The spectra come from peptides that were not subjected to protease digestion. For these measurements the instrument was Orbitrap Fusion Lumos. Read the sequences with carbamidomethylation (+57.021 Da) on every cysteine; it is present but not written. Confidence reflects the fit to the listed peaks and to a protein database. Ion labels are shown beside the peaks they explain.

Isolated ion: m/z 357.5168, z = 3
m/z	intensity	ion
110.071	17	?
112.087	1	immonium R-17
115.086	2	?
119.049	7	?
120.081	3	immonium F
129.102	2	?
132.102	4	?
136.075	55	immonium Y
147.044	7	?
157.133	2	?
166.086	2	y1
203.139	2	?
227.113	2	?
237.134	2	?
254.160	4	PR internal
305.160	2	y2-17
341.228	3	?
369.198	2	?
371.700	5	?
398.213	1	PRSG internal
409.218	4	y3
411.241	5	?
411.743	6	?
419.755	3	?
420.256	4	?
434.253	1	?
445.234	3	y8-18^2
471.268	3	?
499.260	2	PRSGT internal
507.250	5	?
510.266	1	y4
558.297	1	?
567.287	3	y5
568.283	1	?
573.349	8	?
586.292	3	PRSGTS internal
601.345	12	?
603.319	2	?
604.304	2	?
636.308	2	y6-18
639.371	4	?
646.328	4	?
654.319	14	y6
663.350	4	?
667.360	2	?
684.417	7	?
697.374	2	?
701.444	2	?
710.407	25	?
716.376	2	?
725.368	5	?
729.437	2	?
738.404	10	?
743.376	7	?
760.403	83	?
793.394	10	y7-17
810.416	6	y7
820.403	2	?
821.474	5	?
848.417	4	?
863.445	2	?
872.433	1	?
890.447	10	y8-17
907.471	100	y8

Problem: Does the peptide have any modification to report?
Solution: No.

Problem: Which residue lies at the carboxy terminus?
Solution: F, phenylalanine.

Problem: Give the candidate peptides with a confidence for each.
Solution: YPRSGTSRF
Estimated confidence: 99%

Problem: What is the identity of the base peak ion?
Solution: Assignment for m/z 907.471: y8, i.e. the last 8 residues (PRSGTSRF), charge 1+.

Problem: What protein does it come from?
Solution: Neuron navigator 3 (NAV3, Q8IVL0, Homo sapiens), residues 763 to 771.